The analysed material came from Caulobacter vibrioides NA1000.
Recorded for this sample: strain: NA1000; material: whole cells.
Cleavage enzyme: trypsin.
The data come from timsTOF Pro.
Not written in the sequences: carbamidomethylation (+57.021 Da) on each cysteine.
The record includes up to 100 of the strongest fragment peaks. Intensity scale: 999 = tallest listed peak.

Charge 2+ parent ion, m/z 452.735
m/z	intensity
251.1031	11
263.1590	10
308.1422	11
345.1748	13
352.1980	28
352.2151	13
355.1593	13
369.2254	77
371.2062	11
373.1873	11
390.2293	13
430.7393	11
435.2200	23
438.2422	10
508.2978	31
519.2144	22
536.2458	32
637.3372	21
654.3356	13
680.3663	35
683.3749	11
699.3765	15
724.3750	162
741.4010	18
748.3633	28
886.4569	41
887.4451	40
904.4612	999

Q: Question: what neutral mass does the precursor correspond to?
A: In daltons, 903.455, from (m/z − 1.00728) × 2.

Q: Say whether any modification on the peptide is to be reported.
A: No, none.

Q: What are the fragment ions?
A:
251.1031 → b2
352.1980 → y3-NH3
369.2254 → y3
371.2062 → y6(2+)
508.2978 → y4-NH3
536.2458 → b4
637.3372 → y5-NH3
724.3750 → y6-NH3
741.4010 → y6
904.4612 → precursor

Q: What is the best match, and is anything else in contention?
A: YSERPPR
Est. probability: 98%

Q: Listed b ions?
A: b2 and b4.